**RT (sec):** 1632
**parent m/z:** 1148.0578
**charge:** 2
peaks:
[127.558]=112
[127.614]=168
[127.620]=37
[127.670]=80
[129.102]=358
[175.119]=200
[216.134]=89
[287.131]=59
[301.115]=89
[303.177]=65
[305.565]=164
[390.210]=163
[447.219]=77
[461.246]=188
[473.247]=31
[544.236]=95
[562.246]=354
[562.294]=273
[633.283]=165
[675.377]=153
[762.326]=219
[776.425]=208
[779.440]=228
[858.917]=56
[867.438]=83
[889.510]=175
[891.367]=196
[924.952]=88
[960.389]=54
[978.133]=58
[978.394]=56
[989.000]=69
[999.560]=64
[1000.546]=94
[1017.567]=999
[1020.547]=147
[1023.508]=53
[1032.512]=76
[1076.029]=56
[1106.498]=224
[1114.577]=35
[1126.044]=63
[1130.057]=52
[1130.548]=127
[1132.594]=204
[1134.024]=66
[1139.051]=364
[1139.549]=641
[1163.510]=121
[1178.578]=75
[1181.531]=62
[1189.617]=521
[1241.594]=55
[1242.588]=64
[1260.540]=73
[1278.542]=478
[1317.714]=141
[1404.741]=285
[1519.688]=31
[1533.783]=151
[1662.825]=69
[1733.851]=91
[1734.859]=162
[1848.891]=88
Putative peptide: GSSSKDAEESKGN(deam)QLTLTASQR - almost certain, 99%
Molecular formula: C91H155N29O40 | Calculated mass: 2294.0986 Da | Precursor error: +1.1 ppm | Bond coverage: 20 of 21 | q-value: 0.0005 | Protein's organism: Mus musculus | Neutral mass: 2294.101 Da
Matched peaks: [(1017.567, "y9"), (1139.549, "prec-NH3++"), (1189.617, "y11"), (1278.542, "b13"), (1139.051, "prec-H2O++"), (562.246, "b6"), (1404.741, "y13"), (562.294, "y5"), (1106.498, "b11"), (762.326, "b8"), (776.425, "y7"), (1132.594, "y10"), (175.119, "y1"), (891.367, "b9"), (461.246, "y4"), (889.510, "y8"), (633.283, "b7"), (390.210, "y3"), (675.377, "y6"), (1533.783, "y14"), (1317.714, "y12"), (1163.510, "b12"), (544.236, "b6-H2O"), (1000.546, "y9-NH3"), (301.115, "b4-H2O"), (216.134, "internal-SK"), (924.952, "y17++"), (1848.891, "y17"), (867.438, "y16++"), (447.219, "b5"), (1032.512, "y19++"), (1260.540, "b13-H2O"), (989.000, "y18++"), (1662.825, "y15"), (303.177, "y2"), (999.560, "y9-H2O"), (978.394, "b10"), (1076.029, "y20++"), (960.389, "b10-H2O"), (1023.508, "y19-H2O++"), (1114.577, "y10-H2O"), (1519.688, "b15")]

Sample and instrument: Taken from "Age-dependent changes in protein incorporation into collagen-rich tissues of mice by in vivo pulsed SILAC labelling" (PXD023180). The specimen is from Mus musculus. Male mice were fed a heavy-lysine SILAC diet for 3-week pulses at different ages (weaning to 7 weeks, with or without a 3-week light chase; 12–15 weeks; 42–45 weeks). The study measured new protein incorporation into cartilage, bone, skin and plasma to follow proteome turnover during skeletal growth and ageing. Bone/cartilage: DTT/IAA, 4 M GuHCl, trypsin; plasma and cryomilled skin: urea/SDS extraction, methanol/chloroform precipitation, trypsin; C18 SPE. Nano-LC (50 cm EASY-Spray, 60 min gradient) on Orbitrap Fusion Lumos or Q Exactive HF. Sample conditions: treatment: pulsed SILAC heavy lysine diet. Proteolytic enzyme: trypsin. Fragmentation was carried out by HCD.